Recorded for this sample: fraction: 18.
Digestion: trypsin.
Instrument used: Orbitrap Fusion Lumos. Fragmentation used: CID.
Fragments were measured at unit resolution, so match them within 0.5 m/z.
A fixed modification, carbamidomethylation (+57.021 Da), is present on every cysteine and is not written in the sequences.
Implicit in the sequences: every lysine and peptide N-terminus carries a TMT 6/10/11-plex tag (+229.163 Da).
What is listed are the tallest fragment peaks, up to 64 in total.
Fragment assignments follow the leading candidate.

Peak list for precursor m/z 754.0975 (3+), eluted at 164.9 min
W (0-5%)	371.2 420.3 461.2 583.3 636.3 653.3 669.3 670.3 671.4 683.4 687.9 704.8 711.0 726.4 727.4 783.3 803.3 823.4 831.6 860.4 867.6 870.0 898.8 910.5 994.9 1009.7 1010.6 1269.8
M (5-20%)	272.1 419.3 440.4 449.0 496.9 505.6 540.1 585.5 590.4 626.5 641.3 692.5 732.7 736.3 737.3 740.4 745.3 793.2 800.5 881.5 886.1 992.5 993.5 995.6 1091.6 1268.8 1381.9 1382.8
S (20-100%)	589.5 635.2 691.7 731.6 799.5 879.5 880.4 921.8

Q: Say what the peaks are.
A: 272.1 -> y2, 419.3 -> y3, 420.3 -> y3 M+1, 440.4 -> y7²⁺, 496.9 -> y8²⁺, 505.6 -> b7²⁺, 585.5 -> b8²⁺, 589.5 -> b3, 590.4 -> b3 M+1, 635.2 -> b9²⁺, 653.3 -> y5, 691.7 -> b10²⁺, 731.6 -> y12²⁺, 799.5 -> b5, 800.5 -> b5 M+1, 879.5 -> y7, 880.4 -> y7 M+1, 886.1 -> b13²⁺, 921.8 -> b14²⁺, 992.5 -> y8, 993.5 -> y8 M+1, 1009.7 -> b7, 1010.6 -> b7 M+1, 1091.6 -> y9, 1268.8 -> b9, 1269.8 -> b9 M+1, 1381.9 -> b10, 1382.8 -> b10 M+1

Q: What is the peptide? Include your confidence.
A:
1) FVLPLPICVIPEYAFPR - 0.99

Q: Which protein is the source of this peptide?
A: Ankyrin repeat and EF-hand domain-containing protein 1 (ANKEF1, Q9NU02), residues 429 to 445.

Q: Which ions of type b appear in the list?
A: b3, b5, b7, b8, b9, b10, b13 and b14.

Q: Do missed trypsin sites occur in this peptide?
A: Zero.

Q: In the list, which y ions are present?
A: y2, y3, y5, y7, y8, y9 and y12.